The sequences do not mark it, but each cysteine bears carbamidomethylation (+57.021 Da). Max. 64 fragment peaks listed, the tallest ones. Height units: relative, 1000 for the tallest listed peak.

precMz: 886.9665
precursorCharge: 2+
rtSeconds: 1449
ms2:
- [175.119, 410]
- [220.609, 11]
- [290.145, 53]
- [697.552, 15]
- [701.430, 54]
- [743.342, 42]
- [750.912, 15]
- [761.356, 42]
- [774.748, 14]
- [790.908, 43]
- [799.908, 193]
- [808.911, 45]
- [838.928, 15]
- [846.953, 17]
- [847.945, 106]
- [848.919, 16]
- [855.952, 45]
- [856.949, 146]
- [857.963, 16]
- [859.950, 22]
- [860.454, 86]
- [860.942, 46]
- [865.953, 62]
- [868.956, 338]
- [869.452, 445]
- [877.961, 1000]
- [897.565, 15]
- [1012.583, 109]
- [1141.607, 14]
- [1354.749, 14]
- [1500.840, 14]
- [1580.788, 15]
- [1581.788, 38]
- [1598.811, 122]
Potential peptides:
  IATQLTLRDEGREDR [90%]
PTMs: none | Formula: C72H125N25O27 | Theoretical neutral mass: 1771.9177 Da | Explained intensity: 58% | Bonds covered: 6 of 14 | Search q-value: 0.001 | Protein's organism: Frankia alni | Precursor neutral mass: 1771.918 Da
Matched peaks:
prec-H2O++	877.961
y1	175.119
b14++	799.908
b14	1598.811
b9	1012.583
y2	290.145
b14-H2O++	790.908
y6	761.356
y6-H2O	743.342
b14-NH3	1581.788
b14-H2O	1580.788
b8	897.565
b10	1141.607
b12	1354.749

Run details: Source species: Frankia alni ACN14a. Experimental condition: strain: ACN14a. Cleavage enzyme: trypsin. Mass spectrometer used: Q Exactive.